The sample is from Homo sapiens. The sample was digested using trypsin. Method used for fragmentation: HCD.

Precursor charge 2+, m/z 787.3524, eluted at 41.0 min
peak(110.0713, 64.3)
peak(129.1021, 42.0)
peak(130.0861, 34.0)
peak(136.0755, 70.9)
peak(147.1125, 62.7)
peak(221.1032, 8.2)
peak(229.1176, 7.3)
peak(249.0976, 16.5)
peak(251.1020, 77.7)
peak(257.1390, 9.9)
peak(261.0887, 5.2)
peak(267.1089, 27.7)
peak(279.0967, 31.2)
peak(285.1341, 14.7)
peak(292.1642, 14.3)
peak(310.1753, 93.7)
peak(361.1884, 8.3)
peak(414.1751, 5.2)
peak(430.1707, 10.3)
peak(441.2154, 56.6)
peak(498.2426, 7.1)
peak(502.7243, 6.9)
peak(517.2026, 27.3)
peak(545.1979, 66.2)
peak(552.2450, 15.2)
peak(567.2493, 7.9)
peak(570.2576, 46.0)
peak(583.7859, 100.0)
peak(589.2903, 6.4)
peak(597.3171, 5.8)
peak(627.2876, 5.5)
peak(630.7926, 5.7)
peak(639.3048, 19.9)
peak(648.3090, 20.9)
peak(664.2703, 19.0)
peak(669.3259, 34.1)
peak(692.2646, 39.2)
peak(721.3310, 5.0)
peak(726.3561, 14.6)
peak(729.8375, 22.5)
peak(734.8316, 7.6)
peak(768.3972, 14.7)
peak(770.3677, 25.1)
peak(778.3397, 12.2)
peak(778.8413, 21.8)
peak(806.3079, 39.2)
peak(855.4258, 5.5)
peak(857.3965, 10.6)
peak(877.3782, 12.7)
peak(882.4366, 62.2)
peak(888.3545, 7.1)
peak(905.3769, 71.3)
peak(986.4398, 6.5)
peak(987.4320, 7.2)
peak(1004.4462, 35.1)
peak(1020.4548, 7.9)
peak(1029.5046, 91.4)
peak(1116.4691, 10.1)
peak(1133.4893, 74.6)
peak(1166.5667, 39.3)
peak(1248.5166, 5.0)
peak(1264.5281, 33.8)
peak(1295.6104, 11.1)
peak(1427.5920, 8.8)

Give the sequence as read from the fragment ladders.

Given a precursor m/z of 787.3524 and a charge of 2+, the neutral mass equals 1572.690 Da.

y-ion series, C-terminus onward, starting at 19.018 (water plus a proton):
y1 147.1125: +128.0947 = K
y2 310.1753: +163.0628 = Y
y3 441.2154: +131.0401 = M
y4 570.2576: +129.0422 = E
y5 669.3259: +99.0683 = V
y6 768.3972: +99.0713 = V
y7 882.4366: +114.0394 = N
y8 1029.5046: +147.0680 = F
y9 1166.5667: +137.0621 = H
y10 1295.6104: +129.0437 = possibly E
Gap from the last y ion to MH+: 278.09 = a gap (could be D + Y, or M + M(+15.99), in either order)

With a proton (1.007) as the starting point, the b ladder from the N-terminus reads:
b2 279.0967: +278.0894 = a gap (could be D + Y, or F + M, or M + M(+15.99), in either order)
b4 545.1979: +266.1012 = a gap (could be E + H, in either order)
b5 692.2646: +147.0667 = F
b6 806.3079: +114.0433 = N
b7 905.3769: +99.0690 = V
b8 1004.4462: +99.0693 = V
b9 1133.4893: +129.0431 = E
b10 1264.5281: +131.0388 = M
b11 1427.5920: +163.0639 = Y
What is left from the last b ion to MH+ less water: 128.09 = K

What the steps support is (278.0894 Da)(129.0437 Da)HFNVVEMYK; they leave the rest open.

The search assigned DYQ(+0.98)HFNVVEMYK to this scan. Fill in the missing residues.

278.0894 Da is DY, whose residues add up to 278.090.
129.0437 Da is Q(+0.98), whose residues add up to 129.043.
The peptide's calculated mass is 1572.692 Da.

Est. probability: 99%
Fragment matches:
Imm-H	110.0713
y1-H2O	129.1021
y1-NH3	130.0861
Imm-Y	136.0755
y1	147.1125
int. VE	229.1176
a2	251.1020
int. HF-CO	257.1390
b2-H2O	261.0887
int. Q(+0.98)H	267.1089
b2	279.0967
int. HF	285.1341
y2-H2O	292.1642
y2	310.1753
int. FNV	361.1884
int. Q(+0.98)HF	414.1751
int. YQ(+0.98)H	430.1707
y3	441.2154
int. HFNV	498.2426
b8++	502.7243
a4	517.2026
b4	545.1979
y4-H2O	552.2450
b9++	567.2493
y4	570.2576
y9++	583.7859
y10-H2O++	639.3048
y10++	648.3090
a5	664.2703
y5	669.3259
b5	692.2646
y11-NH3++	721.3310
y11++	729.8375
y6	768.3972
precursor-H2O++	778.3397
precursor-NH3++	778.8413
b6	806.3079
a7	877.3782
y7	882.4366
b7-NH3	888.3545
b7	905.3769
b8-H2O	986.4398
b8	1004.4462
y8	1029.5046
b9-NH3	1116.4691
b9	1133.4893
y9	1166.5667
b10	1264.5281
y10	1295.6104
b11	1427.5920